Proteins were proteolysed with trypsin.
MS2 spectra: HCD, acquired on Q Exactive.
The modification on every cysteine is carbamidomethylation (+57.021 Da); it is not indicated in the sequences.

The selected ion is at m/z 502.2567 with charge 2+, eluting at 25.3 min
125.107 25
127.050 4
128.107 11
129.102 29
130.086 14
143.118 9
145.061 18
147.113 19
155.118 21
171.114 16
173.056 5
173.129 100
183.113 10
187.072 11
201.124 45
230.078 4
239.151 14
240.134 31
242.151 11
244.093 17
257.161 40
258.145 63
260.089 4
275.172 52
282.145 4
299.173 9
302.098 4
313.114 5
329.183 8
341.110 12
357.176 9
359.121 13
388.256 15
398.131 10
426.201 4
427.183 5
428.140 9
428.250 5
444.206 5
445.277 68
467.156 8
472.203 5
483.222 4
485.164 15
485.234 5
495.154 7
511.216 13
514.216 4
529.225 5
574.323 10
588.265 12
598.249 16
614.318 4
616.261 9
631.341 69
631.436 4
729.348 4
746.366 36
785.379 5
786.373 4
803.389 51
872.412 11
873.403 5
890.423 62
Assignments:
int SG-H2O	127.050
y1-H2O	129.102
y1-NH3	130.086
int GL-CO	143.118
int SG	145.061
y1	147.113
int GL	171.114
int GN(deam)	173.056
a2	173.129
b2-H2O	183.113
int GE	187.072
b2	201.124
int GN(deam)G	230.078
b3-H2O	240.134
int LQ	242.151
int GEG	244.093
y2-H2O	257.161
b3	258.145
int SGN(deam)	260.089
y2	275.172
int GLQ	299.173
int N(deam)GE	302.098
int GEGL	357.176
int GN(deam)GE	359.121
y3	388.256
y4-NH3	428.250
y4	445.277
y5	574.323
a7	588.265
b7-H2O	598.249
y6-NH3	614.318
b7	616.261
y6	631.341
b8	729.348
y7	746.366
y8-H2O	785.379
y8	803.389
y9-H2O	872.412
y9-NH3	873.403
y9	890.423
Peptide candidates:
1. LSGN(deam)GEGLQK, probability 0.98
Formula: C41H70N12O17 | Calculated monoisotopic mass: 1002.4982 Da | Mass error: +0.7 ppm | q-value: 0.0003